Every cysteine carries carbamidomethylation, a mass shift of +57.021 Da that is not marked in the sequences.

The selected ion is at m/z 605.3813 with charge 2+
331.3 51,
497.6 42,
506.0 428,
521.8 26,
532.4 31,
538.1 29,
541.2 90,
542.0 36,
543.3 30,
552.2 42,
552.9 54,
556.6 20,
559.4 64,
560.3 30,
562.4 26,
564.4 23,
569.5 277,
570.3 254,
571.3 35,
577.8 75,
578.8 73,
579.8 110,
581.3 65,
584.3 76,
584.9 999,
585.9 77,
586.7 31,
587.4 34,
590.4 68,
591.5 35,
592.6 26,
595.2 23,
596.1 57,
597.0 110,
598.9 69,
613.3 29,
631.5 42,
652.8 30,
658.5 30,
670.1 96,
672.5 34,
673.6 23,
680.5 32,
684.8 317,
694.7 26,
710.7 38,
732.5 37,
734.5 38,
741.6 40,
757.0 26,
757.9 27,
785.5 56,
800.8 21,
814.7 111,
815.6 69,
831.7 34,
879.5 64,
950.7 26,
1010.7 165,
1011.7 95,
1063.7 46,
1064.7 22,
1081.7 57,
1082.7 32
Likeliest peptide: KAPQLILDAIK (99%)
Molecular formula: C56H100N14O15
Calculated monoisotopic mass: 1208.7493 Da
Precursor error: -1.0 ppm
Share of listed intensity explained: 21%
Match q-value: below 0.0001
Neutral mass: 1208.748 Da
Order not shown by the fragments: P3-Q4, L7-D8, I10-K11
Matched peaks: [(331.3, "y3"), (506.0, "y9²⁺"), (559.4, "y5"), (560.3, "y5 isotope"), (672.5, "y6"), (785.5, "y7"), (879.5, "b8"), (950.7, "b9"), (1010.7, "y9"), (1011.7, "y9 isotope"), (1081.7, "y10"), (1082.7, "y10 isotope")]

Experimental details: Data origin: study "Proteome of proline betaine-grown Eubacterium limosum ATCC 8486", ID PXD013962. The origin of the sample is Eubacterium limosum. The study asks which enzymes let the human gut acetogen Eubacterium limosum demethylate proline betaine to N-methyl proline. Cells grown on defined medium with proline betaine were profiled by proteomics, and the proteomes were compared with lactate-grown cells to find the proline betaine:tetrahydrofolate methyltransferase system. The proteins were cleaved with trypsin. Instrument for these spectra: Orbitrap Fusion. Fragment m/z values are accurate only to about 0.5.